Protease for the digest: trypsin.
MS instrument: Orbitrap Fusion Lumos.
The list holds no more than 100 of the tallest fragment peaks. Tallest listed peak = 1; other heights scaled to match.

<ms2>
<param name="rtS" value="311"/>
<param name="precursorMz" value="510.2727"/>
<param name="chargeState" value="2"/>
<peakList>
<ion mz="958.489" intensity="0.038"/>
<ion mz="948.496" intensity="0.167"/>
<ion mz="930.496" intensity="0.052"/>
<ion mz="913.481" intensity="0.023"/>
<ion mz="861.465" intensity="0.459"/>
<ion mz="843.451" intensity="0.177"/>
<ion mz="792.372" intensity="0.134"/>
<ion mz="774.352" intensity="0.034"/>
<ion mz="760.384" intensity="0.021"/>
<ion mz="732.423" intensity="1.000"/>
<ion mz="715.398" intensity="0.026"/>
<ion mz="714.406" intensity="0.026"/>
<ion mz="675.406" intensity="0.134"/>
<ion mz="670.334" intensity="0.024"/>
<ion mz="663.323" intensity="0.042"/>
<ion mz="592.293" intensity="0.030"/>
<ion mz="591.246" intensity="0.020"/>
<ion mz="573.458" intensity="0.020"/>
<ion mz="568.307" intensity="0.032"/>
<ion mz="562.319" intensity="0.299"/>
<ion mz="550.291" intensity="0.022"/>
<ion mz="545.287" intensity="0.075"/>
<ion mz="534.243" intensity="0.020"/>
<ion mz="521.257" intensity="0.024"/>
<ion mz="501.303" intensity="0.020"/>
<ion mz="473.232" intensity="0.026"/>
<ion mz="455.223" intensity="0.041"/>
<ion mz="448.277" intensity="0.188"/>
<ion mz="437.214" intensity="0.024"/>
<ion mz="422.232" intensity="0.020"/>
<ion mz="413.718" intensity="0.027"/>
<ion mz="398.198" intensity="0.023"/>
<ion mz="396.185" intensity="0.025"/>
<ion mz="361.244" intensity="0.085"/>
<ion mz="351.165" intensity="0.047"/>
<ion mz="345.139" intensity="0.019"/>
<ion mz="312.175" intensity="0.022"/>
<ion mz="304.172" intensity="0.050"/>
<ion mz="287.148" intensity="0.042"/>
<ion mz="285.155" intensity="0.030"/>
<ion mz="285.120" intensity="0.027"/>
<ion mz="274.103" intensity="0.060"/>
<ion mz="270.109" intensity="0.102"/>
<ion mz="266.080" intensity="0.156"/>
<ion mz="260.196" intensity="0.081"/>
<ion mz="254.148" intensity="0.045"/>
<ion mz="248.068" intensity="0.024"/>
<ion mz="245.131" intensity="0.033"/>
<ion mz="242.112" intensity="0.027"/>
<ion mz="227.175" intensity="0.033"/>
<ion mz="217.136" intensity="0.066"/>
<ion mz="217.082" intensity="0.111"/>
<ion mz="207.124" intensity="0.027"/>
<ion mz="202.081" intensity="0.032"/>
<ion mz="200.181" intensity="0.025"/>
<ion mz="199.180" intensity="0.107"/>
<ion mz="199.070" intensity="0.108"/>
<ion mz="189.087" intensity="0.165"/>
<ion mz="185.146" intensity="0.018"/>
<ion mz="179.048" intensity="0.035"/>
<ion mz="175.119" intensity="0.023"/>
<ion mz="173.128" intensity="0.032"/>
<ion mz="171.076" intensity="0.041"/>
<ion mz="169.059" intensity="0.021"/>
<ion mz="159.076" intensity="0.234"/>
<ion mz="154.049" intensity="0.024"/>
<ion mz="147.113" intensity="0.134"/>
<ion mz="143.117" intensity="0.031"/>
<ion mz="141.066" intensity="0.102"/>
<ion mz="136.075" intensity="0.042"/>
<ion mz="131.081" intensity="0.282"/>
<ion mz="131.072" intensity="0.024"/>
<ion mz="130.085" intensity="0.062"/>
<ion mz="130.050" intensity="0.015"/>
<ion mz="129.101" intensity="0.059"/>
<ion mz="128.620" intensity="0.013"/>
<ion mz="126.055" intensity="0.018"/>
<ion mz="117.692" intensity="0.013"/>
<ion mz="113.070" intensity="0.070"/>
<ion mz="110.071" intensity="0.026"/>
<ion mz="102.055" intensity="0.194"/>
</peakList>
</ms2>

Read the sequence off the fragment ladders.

Precursor m/z 510.2727 at 2+ works out to 1018.531 Da neutral mass.

Series: y; read from: C-terminus; start: water plus a proton (19.018):
y1 147.113: +128.095 = K
y2 260.196: +113.083 = L/I
y3 361.244: +101.048 = T
y4 448.277: +87.033 = S
y5 562.319: +114.042 = N
y6 675.406: +113.087 = L/I
y7 732.423: +57.017 = G
y8 861.465: +129.042 = E
y9 948.496: +87.031 = S
MH+ minus the last y ion: 71.04 = A

Take a proton (1.007) as the start and read the b series from the N-terminus:
b2 159.076: +158.069 = a gap that fits A + S, or G + T (order open)
b? 345.139: +186.063 = a gap that fits W, or A + D, or E + G (order open)

The peptide assignment is ASEGLNSTLK, for which the calculated mass is 1018.529 Da. The steps do not tell L from I, so the letters chosen there are not shown by the ladders.

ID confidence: 99%
Labelled peaks: {"y1": 147.113, "y2": 260.196, "y3": 361.244, "y4": 448.277, "y5": 562.319, "y6": 675.406, "y7": 732.423, "y8": 861.465, "y9": 948.496, "b2": 159.076, "b4": 345.139, "y1-H2O": 129.101, "y1-NH3": 130.085, "y5-NH3": 545.287, "y7-H2O": 714.406, "y7-NH3": 715.398, "y8-H2O": 843.451, "y8-H2O²⁺": 422.232, "y9-H2O": 930.496, "b2-H2O": 141.066, "b3-H2O": 270.109, "a2": 131.081, "internal ST-H2O": 171.076, "internal ST": 189.087, "internal SE-H2O": 199.070, "internal NS": 202.081, "internal SE": 217.082, "internal SEG": 274.103, "internal GLN": 285.155, "immonium E": 102.055}